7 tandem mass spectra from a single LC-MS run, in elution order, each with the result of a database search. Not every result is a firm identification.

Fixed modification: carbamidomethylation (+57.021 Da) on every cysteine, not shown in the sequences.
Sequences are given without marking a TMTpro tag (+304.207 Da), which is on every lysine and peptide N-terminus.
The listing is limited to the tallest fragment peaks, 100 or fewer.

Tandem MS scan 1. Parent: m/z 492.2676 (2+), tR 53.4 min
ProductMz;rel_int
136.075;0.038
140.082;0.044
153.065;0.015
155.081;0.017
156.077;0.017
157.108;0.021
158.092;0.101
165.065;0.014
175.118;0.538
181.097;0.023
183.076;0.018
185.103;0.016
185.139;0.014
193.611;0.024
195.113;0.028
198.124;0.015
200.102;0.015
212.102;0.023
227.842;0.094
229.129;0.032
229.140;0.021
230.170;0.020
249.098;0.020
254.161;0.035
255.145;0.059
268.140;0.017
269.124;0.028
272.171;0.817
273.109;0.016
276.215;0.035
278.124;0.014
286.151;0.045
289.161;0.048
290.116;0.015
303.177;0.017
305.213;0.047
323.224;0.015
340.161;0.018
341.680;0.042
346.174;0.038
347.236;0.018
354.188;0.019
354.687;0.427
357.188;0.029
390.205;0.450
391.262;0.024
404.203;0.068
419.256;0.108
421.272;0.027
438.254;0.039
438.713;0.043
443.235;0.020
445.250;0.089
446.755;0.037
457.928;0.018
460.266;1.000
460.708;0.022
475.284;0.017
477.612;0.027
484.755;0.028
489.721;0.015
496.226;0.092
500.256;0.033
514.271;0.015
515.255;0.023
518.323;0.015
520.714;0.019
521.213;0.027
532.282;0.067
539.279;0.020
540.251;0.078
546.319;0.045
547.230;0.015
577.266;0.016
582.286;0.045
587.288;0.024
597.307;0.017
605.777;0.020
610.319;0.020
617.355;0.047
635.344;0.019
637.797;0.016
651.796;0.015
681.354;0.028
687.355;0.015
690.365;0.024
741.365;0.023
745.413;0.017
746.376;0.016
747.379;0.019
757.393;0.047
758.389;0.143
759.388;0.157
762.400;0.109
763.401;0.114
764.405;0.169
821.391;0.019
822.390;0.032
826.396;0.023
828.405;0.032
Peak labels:
mz,ion
175.118,y(1) +R
303.177,y(3) +GA
445.250,y(5) +AA
532.282,y(6) +S
539.279,b(2) +M[Oxidation]S
610.319,b(3) +A
681.354,b(4) +A
157.108,y(1)-H2O
158.092,y(1)-NH3
229.129,y(2)-NH3
286.151,y(3)-NH3
357.188,y(4)-NH3
514.271,y(6)-H2O
515.255,y(6)-NH3
475.284,b(2)-CH4SO
546.319,b(3)-CH4SO
617.355,b(4)-CH4SO
745.413,b(6)-CH4SO
460.266,p-CH4SO++
305.213,tag ion
Best hit: M[Oxidation]SAAGAR [70%]
Precursor neutral mass: 982.521 Da

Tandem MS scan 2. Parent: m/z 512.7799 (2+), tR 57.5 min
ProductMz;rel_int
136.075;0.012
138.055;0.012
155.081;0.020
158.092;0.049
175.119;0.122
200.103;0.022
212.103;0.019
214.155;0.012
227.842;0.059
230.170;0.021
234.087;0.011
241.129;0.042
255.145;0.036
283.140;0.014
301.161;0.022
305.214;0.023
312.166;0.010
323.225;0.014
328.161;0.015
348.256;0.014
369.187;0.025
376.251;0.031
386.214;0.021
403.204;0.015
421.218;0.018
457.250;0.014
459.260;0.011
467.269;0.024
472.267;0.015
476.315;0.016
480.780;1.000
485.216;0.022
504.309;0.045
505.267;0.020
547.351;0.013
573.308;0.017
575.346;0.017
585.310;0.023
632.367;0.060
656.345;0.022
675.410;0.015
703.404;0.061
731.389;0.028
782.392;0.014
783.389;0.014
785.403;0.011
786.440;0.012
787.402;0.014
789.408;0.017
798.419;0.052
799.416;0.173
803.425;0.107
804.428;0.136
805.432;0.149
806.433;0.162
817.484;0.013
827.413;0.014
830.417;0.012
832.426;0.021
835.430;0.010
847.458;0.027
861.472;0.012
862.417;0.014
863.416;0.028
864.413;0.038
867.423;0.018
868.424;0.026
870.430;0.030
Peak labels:
mz,ion
175.119,y(1) +R
376.251,b(1) +A
504.309,b(2) +Q
575.346,b(3) +A
632.367,b(4) +G
703.404,b(5) +A
158.092,y(1)-NH3
386.214,y(4)-CH4SO
457.250,y(5)-CH4SO
585.310,y(6)-CH4SO
786.440,b(6)-CH4SO
832.426,b(6)-H2O
348.256,a(1)
476.315,a(2)
547.351,a(3)
675.410,a(5)
480.780,p-CH4SO++
305.214,tag ion
Best hit: AQAGAM[Oxidation]R [80%]
Precursor neutral mass: 1023.545 Da

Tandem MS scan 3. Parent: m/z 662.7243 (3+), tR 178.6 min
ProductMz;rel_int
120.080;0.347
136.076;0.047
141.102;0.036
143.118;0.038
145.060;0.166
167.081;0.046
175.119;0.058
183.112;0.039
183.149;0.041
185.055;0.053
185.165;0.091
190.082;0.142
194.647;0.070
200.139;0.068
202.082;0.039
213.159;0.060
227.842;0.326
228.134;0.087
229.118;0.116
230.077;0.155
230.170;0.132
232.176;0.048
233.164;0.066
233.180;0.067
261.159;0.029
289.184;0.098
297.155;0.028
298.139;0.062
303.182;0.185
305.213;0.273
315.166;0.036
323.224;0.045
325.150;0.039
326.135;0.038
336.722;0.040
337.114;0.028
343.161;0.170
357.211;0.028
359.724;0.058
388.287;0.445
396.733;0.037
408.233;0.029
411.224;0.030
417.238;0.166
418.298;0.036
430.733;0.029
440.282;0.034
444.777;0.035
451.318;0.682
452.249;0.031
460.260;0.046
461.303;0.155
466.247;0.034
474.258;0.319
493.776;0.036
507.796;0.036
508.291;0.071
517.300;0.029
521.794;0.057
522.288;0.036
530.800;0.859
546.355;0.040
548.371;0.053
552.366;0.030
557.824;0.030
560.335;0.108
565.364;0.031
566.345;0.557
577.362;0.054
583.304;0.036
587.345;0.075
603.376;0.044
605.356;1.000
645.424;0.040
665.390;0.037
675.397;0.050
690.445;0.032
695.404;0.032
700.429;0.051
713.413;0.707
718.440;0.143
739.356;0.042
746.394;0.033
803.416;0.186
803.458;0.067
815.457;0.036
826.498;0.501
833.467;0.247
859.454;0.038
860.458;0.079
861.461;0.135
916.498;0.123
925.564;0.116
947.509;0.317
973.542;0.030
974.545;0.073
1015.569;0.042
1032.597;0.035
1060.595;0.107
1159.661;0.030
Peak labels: -
Best hit: unknown
Precursor neutral mass: 1985.151 Da

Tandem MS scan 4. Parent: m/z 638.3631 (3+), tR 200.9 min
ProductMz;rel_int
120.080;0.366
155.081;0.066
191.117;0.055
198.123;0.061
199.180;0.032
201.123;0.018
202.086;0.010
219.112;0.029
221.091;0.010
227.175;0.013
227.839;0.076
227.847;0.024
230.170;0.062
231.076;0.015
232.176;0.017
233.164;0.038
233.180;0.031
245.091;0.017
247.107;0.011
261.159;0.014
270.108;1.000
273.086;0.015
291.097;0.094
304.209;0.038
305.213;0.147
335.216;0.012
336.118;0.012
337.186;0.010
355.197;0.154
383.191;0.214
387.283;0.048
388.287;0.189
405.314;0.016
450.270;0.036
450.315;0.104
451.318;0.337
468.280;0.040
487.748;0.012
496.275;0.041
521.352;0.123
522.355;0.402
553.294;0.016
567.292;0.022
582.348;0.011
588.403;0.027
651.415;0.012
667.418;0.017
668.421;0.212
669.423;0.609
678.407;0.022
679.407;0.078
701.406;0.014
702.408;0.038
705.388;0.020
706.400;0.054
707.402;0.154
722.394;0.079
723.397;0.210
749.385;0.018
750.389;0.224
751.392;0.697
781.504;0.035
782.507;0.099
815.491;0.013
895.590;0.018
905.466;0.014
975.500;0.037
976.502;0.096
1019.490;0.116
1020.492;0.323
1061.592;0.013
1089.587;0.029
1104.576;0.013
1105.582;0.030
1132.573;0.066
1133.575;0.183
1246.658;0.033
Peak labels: -
Best hit: no reliable match
Precursor neutral mass: 1912.067 Da

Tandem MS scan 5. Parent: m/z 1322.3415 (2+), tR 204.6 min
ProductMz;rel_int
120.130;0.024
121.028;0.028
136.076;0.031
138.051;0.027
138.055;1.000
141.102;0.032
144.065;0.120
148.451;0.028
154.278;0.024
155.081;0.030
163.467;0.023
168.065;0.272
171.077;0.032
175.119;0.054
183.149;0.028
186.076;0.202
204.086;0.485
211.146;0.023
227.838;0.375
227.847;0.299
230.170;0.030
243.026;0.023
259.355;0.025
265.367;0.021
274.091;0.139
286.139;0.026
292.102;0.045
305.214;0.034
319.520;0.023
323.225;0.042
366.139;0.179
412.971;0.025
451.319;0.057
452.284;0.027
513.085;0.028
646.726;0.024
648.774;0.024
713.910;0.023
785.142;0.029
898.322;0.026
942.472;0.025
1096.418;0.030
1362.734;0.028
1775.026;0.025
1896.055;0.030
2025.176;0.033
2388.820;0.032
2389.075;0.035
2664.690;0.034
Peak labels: -
Best hit: no peptide assigned
Precursor neutral mass: 2642.668 Da

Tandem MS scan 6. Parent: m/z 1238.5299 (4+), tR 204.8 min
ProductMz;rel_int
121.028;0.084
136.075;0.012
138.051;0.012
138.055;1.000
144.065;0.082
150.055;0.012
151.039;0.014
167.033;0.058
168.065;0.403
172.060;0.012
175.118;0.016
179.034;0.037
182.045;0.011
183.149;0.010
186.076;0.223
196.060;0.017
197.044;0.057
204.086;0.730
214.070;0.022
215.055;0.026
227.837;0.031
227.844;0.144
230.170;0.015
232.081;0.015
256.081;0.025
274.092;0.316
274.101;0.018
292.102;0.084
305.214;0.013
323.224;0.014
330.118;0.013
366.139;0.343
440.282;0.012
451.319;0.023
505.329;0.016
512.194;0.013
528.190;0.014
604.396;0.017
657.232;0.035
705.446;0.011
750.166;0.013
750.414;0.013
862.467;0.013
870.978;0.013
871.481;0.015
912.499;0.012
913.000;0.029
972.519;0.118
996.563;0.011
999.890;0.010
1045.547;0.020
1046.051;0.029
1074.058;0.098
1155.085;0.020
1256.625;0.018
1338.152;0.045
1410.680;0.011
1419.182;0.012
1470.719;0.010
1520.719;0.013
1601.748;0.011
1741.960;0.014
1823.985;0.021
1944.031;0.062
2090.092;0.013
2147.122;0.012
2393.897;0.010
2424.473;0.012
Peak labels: -
Best hit: unidentified
Precursor neutral mass: 4950.090 Da

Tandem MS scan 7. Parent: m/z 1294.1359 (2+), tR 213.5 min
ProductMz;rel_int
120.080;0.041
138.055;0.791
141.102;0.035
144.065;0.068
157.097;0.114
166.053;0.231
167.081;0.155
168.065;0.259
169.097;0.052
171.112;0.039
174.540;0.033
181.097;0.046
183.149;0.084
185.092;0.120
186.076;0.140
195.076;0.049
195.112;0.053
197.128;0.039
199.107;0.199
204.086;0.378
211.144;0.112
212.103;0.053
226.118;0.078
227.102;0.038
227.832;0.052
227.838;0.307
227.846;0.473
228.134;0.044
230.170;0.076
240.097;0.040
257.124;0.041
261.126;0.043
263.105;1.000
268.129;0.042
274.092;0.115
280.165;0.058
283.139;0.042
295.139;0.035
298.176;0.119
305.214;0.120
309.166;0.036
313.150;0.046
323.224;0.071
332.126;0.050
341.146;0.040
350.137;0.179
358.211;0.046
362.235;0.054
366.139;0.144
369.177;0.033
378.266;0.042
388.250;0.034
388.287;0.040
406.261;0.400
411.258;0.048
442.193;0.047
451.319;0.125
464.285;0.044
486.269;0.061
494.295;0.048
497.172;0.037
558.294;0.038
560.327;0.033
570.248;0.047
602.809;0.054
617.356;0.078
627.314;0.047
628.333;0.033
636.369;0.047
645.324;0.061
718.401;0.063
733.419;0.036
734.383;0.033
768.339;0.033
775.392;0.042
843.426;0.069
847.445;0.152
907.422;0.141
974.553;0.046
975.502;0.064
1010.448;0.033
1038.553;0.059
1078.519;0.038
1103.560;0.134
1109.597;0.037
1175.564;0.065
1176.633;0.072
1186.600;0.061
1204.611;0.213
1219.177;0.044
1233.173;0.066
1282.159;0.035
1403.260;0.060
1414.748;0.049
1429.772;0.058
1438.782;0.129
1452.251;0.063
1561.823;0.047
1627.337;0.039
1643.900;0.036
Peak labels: -
Best hit: not identified
Precursor neutral mass: 2586.257 Da

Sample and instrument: The specimen is from Homo sapiens. The study identifies TBK1 phosphorylation targets linked to ALS/FTD by comparing isogenic induced pluripotent stem cell lines with different TBK1 genotypes, both as proliferating stem cells and as induced excitatory neurons. Samples were multiplexed with TMTpro 18-plex labels and analysed by phosphoproteomics normalised to protein abundance. Experimental condition: method: TMTpro 18-plex, Orbitrap HCD MS2. Digest: trypsin. Fragmentation method: HCD.